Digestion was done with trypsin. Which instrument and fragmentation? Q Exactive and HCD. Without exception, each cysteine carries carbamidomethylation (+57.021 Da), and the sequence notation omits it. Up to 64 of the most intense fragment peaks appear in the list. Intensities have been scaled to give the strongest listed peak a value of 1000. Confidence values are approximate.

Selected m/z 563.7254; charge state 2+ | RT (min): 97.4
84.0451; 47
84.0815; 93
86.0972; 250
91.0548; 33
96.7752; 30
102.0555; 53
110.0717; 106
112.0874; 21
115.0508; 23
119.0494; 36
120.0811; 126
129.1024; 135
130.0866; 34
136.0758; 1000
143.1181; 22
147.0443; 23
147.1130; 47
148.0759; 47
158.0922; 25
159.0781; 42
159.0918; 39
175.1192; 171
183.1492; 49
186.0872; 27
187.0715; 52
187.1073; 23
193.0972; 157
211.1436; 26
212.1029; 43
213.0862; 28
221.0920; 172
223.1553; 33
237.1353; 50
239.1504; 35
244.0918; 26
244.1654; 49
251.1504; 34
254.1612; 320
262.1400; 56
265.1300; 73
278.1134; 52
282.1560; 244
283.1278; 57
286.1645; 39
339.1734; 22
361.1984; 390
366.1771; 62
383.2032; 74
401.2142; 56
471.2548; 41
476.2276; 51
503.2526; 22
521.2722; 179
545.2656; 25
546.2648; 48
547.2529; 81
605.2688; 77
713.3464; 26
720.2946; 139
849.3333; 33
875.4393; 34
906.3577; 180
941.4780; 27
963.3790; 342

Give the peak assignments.
84.0451 → immonium E-H2O
102.0555 → immonium E
112.0874 → immonium R-NH3
115.0508 → int GG
136.0758 → immonium Y
158.0922 → y1-NH3+
159.0781 → int GE-CO
159.0918 → immonium W
175.1192 → y1+
187.0715 → int GE
193.0972 → a2+
221.0920 → b2+
244.0918 → int GGE
278.1134 → b3+
361.1984 → y2+
476.2276 → y3+
605.2688 → y4+
720.2946 → y5+
849.3333 → y6+
906.3577 → y7+
963.3790 → y8+

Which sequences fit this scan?
YGGEDEDWR
Probability correct: 99%
Alternative assignments: -

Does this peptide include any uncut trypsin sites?
It has none.